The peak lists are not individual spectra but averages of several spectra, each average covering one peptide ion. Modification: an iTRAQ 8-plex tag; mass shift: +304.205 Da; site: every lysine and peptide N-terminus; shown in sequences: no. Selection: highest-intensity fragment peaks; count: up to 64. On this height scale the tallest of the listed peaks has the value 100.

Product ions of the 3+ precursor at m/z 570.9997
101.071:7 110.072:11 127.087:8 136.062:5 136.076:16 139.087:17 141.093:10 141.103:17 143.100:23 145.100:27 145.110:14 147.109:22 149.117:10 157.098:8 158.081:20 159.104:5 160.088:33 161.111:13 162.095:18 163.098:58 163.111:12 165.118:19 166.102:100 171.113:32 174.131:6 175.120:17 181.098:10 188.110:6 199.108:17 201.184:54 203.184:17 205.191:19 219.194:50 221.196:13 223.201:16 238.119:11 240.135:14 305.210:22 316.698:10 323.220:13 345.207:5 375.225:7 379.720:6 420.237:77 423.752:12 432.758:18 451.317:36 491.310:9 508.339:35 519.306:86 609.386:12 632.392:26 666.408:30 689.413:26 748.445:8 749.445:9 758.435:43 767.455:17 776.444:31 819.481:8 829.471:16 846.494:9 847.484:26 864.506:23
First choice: DVLGSAPTGTGK 0.99
Calculated monoisotopic mass: 1709.9773 Da | Explained intensity: 43% | Source protein: ATP-dependent RNA helicase SrmB (srmB, P21507) | Taxon: Escherichia coli | Stretches of unproven order: none
What each peak is: 305.210 [intact tag]; 375.225 [y5-H2O 2+]; 420.237 [b1]; 423.752 [y6-H2O 2+]; 432.758 [y6 2+]; 451.317 [y1]; 491.310 [a2]; 508.339 [y2]; 519.306 [b2]; 609.386 [y3]; 632.392 [b3]; 666.408 [y4]; 689.413 [b4]; 748.445 [a5]; 749.445 [y5-H2O]; 758.435 [b5-H2O]; 767.455 [y5]; 776.444 [b5]; 819.481 [a6]; 829.471 [b6-H2O]; 846.494 [y6-H2O]; 847.484 [b6]; 864.506 [y6]

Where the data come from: The biological material was derived from Escherichia coli. MS/MS fragmentation: HCD.